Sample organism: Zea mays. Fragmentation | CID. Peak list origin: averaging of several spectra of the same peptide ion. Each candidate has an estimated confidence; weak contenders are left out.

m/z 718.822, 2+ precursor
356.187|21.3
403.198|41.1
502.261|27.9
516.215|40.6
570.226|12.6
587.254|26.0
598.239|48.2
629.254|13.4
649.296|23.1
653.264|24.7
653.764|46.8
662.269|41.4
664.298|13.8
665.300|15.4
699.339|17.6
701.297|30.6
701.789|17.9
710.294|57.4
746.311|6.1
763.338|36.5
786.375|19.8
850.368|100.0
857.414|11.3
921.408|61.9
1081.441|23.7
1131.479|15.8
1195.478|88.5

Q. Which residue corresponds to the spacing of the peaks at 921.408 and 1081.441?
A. Observed difference: 160.033. Matching residue: cysteine (C) with carbamidomethylation. Residue mass: 160.031.

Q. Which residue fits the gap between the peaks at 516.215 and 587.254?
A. Between the peaks lies a gap of 71.039, matching alanine (A), for which the residue mass is 71.037.

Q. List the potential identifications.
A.
1. IQNC(+57.02)ASNM(+15.99)VNNR: near certain

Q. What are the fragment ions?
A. 403.198 is y3, 502.261 is y4, 649.296 is y5, 763.338 is y6, 850.368 is y7, 921.408 is y8, 1081.441 is y9, 1195.478 is y10, 598.239 is y10(2+), 662.269 is y11(2+), 356.187 is b3, 516.215 is b4, 587.254 is b5, 699.339 is y6-64, 746.311 is y6-17, 786.375 is y7-64, 857.414 is y8-64, 1131.479 is y10-64, 653.264 is y11-18(2+), 653.764 is y11-17(2+), 570.226 is b5-17, 710.294 is prec-17(2+)

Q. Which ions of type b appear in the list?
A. b3, b4 and b5.

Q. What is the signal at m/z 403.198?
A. You are looking at y3 at m/z 403.198, which corresponds to the last 3 residues (NNR), charge 1+.

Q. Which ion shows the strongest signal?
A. mz=850.368; ion=y7; description=the last 7 residues (SNMVNNR), charge 1+

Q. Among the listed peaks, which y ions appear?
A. y3, y4, y5, y6, y7, y8, y9, y10 and y11.